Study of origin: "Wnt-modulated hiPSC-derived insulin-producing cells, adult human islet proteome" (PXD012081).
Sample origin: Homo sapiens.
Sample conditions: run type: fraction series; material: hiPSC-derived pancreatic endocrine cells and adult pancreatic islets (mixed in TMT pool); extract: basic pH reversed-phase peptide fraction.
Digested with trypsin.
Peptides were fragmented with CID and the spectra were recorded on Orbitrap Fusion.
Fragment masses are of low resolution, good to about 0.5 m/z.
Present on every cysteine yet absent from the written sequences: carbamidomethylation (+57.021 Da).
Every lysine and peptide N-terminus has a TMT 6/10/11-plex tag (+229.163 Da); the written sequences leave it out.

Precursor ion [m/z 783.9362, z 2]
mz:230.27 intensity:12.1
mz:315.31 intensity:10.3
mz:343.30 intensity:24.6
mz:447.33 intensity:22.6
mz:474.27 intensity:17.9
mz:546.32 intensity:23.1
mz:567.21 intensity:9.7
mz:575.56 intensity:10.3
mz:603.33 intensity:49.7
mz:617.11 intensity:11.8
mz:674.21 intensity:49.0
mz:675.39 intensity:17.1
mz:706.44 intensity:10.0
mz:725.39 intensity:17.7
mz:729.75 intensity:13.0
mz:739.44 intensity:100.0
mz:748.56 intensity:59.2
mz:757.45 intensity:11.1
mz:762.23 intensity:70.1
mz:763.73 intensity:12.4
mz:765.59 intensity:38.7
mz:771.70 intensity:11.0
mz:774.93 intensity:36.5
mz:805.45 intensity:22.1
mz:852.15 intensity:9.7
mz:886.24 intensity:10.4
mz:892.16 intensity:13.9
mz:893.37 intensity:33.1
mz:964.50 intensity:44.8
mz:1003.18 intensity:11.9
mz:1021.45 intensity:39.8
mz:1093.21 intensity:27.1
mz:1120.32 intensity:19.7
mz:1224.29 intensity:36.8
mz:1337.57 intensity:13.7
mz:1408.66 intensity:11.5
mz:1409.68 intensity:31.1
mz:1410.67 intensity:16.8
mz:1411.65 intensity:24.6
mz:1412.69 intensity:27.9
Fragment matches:
mz,ion
447.33,y2+ +KA
546.32,y3+ +V
762.23,y5+ +SE
893.37,y6+ +M
964.50,y7+ +A
1224.29,y9+ +ME
343.30,b1+ +L
474.27,b2+ +M
603.33,b3+ +E
674.21,b4+ +A
805.45,b5+ +M
892.16,b6+ +S
1021.45,b7+ +E
1120.32,b8+ +V
739.44,b9++ +K
315.31,a1+
774.93,precursor-H2O++
Candidate: LMEAMSEVKA (confidence 99%)
Mods: only the fixed ones | Formula: C62[13C]8H121N13[15N]2O20S2 | Calculated mass: 1565.8563 Da | Bond coverage: 9 of 9 | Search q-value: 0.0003 | Species: Homo sapiens | Observed mass: 1565.858 Da | Order not fixed by the main ion series: none